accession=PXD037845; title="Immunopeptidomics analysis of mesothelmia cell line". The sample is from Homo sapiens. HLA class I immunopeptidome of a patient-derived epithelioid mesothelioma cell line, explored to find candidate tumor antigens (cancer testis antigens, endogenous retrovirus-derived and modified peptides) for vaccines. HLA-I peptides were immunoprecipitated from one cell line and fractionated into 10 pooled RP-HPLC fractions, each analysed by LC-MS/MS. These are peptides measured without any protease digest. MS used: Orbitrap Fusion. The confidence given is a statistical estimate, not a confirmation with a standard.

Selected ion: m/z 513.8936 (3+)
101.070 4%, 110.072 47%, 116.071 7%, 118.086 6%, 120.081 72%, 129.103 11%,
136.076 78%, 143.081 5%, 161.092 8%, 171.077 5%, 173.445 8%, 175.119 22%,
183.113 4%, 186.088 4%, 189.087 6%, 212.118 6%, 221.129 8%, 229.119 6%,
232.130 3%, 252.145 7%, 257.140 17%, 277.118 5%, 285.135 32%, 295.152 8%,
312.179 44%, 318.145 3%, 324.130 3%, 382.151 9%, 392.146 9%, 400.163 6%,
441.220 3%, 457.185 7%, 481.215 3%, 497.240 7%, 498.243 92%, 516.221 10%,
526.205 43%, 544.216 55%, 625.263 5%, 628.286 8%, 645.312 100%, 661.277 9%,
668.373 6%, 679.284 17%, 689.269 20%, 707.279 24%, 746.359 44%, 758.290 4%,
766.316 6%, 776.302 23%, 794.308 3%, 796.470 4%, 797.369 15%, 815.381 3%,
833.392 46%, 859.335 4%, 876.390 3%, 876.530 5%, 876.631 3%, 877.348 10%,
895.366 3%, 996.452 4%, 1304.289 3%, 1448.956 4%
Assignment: HFDGSYSTFGEHR
Confidence: 99%
Modifications: none | Formula: C68H90N20O22 | Monoisotopic mass: 1538.6539 Da | Precursor mass error: +3.3 ppm | Matched intensity: 84% | Bonds covered: 11 of 12 | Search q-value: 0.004 | Source protein: Alpha-2-macroglobulin (A2M, Q7SIH1) | Location: 1057-1069 | Neutral mass: 1538.659 Da
Explained peaks:
175.119,y(1)
312.179,y(2)
441.220,y(3)
498.243,y(4)
645.312,y(5)
746.359,y(6)
833.392,y(7)
996.452,y(8)
285.135,b(2)
400.163,b(3)
457.185,b(4)
544.216,b(5)
707.279,b(6)
794.308,b(7)
895.366,b(8)
295.152,y(2)-NH3
481.215,y(4)-NH3
628.286,y(5)-NH3
815.381,y(7)-H2O
382.151,b(3)-H2O
526.205,b(5)-H2O
689.269,b(6)-H2O
776.302,b(7)-H2O
877.348,b(8)-H2O
257.140,a(2)
516.221,a(5)
679.284,a(6)
766.316,a(7)
161.092,internal-ST-CO
171.077,internal-ST-H2O
189.087,internal-ST
324.130,internal-GEH
110.072,imm. H
120.081,imm. F
136.076,imm. Y